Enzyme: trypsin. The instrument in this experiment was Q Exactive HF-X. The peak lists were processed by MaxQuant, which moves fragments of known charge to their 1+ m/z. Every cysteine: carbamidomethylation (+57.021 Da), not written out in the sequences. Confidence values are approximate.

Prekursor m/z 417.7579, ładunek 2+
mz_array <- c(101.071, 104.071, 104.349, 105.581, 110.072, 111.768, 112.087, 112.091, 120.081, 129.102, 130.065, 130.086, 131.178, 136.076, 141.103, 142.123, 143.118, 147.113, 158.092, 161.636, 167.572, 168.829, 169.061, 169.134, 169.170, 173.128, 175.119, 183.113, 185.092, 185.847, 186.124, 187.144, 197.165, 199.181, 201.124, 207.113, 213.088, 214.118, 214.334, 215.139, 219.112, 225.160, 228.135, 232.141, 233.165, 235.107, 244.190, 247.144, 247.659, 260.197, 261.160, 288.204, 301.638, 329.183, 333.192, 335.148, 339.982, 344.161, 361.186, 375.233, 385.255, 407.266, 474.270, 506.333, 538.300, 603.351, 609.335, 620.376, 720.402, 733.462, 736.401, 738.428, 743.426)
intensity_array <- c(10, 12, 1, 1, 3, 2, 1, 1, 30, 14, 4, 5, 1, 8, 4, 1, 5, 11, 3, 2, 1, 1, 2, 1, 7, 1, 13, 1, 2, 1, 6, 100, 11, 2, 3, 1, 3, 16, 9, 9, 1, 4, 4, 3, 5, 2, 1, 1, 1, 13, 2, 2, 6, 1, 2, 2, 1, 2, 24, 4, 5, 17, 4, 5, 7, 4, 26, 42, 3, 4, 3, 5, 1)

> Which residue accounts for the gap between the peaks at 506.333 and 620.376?
A residue mass of 114.043, that of asparagine (N), matches the observed gap of 114.043.

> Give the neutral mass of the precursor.
833.501 Da, which is the difference m/z − 1.00728 multiplied by 2.

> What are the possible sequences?
TLNVFLK (0.98)

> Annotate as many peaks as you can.
imm. F 120.081; y1-H2O 129.102; y1-NH3 130.086; y1 147.113; int. NV-CO 186.124; a2 187.144; int. NV 214.118; b2 215.139; int. LN 228.135; int. FL-CO 233.165; int. VF 247.144; y2 260.197; int. FL 261.160; b3 329.183; int. NVF 361.186; y3 407.266; int. LNVF 474.270; y4 506.333; y5-NH3 603.351; y5 620.376; y6 733.462

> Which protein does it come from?
Complement C3 (c3.L, A0A1L8H349), residues 786 to 792.

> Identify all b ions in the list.
b2 and b3.